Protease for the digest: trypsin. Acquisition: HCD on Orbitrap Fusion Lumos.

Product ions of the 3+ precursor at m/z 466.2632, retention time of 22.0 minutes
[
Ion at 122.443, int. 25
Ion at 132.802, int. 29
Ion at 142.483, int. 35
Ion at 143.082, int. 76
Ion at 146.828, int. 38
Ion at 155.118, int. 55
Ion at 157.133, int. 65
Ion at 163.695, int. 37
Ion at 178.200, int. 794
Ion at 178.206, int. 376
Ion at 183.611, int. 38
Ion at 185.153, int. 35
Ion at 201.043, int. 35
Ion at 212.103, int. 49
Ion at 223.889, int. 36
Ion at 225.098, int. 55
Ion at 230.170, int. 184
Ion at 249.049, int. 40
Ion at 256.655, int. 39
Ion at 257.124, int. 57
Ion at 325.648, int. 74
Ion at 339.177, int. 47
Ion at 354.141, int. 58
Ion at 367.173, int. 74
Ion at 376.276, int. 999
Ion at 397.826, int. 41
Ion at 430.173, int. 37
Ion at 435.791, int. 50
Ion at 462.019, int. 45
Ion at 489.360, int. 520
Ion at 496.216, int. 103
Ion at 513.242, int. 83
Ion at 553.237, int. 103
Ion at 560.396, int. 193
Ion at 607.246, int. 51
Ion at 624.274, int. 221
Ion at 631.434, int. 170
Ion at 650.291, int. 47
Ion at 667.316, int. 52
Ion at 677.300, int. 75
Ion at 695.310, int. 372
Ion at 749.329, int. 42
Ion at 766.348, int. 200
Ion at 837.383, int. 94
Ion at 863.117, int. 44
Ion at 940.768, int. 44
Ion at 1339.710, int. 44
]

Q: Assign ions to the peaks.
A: 376.28 [y1]; 489.36 [y2]; 560.40 [y3]; 631.43 [y4]; 143.08 [b2]; 367.17 [b4]; 496.22 [b5]; 624.27 [b6]; 695.31 [b7]; 766.35 [b8]; 837.38 [b9]; 212.10 [b3-H2O]; 607.25 [b6-NH3]; 677.30 [b7-H2O]; 339.18 [a4]; 667.32 [a7]; 225.10 [SH internal]; 354.14 [SHE internal]; 230.17 [cleaved tag]

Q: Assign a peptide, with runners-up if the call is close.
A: AASHEQAAAALK[TMT6plex]
Confidence: 99%

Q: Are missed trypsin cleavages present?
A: It has none.